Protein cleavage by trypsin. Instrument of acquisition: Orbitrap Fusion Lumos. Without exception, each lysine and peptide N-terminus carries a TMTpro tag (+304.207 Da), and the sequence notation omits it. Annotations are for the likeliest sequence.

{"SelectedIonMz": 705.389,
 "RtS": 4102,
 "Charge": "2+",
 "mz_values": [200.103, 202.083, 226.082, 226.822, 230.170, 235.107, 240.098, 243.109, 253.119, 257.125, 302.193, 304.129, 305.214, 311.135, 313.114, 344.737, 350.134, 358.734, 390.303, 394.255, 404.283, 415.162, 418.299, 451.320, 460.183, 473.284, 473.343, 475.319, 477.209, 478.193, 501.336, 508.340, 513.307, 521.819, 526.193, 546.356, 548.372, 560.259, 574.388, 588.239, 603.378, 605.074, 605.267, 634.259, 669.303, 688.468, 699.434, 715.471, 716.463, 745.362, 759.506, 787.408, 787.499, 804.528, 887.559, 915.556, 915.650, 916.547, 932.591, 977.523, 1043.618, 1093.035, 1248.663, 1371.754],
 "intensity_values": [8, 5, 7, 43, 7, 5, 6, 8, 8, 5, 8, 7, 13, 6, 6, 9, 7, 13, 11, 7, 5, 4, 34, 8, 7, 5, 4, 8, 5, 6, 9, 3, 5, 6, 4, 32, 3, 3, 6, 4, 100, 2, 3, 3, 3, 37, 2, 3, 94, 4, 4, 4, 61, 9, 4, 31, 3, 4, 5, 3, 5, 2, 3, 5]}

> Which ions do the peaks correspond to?
200.103  int(AQ)
202.083  int(NS)
235.107  y2-H2O
243.109  int(QN)
253.119  y2
257.125  int(QQ)
305.214  tag ion
350.134  y3-NH3
390.303  a1
418.299  b1
477.209  y4-H2O
478.193  y4-NH3
546.356  b2
603.378  b3
605.267  y5-H2O
688.468  a4
699.434  b4-NH3
716.463  b4
759.506  a5
787.499  b5
887.559  a6
915.556  b6
1043.618  b7

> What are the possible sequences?
#1 LQGIAQQNSF: 99%

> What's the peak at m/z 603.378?
m/z 603.378 is labelled b3, which refers to the first 3 residues (LQG), charge 1+.

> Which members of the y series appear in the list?
y2.